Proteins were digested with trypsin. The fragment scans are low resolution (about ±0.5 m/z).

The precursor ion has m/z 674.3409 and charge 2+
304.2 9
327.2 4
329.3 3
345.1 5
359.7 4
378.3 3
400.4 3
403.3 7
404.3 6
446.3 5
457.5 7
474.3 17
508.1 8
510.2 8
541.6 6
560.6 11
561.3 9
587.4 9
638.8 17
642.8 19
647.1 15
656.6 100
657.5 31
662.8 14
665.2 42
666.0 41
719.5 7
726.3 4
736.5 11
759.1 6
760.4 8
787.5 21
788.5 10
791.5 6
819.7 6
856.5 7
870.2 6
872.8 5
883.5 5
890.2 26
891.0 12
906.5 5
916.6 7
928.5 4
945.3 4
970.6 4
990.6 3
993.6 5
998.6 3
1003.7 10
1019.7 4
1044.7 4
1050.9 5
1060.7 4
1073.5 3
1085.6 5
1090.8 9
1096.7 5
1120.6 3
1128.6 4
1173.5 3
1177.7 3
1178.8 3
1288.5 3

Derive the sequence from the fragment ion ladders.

The precursor appears at m/z 674.3409 with charge 2+; its neutral mass is 1346.667 Da.

In the y series, reading runs from the C-terminus and begins at water plus a proton (19.018):
y2 304.2: +285.2 = a gap (could be E + R, or V + W, in either order)
y3 403.3: +99.1 = V
y4 474.3: +71.0 = A
y5 587.4: +113.1 = L/I
y7 787.5: +200.1 = a gap (could be A + E, or L/I + S, or T + V, in either order)
y8 916.6: +129.1 = E
y9 1003.7: +87.1 = S
y10 1090.8: +87.1 = S
y11 1177.7: +86.9 = S
From the end of the y ladder to the whole peptide (MH+): 170.0 = a gap (could be A + V, or G + L/I, in either order)

We read the b series from the N-terminus, starting from a proton (1.007):
b? 345.1: +344.1 = a gap (residues unknown)
b? 561.3: +216.2 = a gap (could be D + T, or E + S, in either order)
b? 1044.7: +483.4 = a gap (residues unknown)
b? 1173.5: +128.8 = E
From the last b ion to the whole peptide (MH+, less water): 156.2 = R

Sequence with mass gaps: {170.0}SSSE{200.1}LAVER. L stands for leucine or isoleucine, which have the same mass.

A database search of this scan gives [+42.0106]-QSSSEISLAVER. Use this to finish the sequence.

Gap 170.0 -> [+42.0106]-Q (170.069)
Gap 200.1 -> IS (200.116)
The peptide's calculated mass is 1346.668 Da.

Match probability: 85%
Ions assigned: y2 (304.2), b3-H2O (327.2), b3 (345.1), y3 (403.3), y4 (474.3), b5 (561.3), y5 (587.4), precursor-H2O(2+) (665.2), y7 (787.5), y7 13C (788.5), b8-H2O (856.5), y8 (916.6), b9-NH3 (928.5), y9 (1003.7), b10 (1044.7), y10 (1090.8), b11 (1173.5), y11 (1177.7)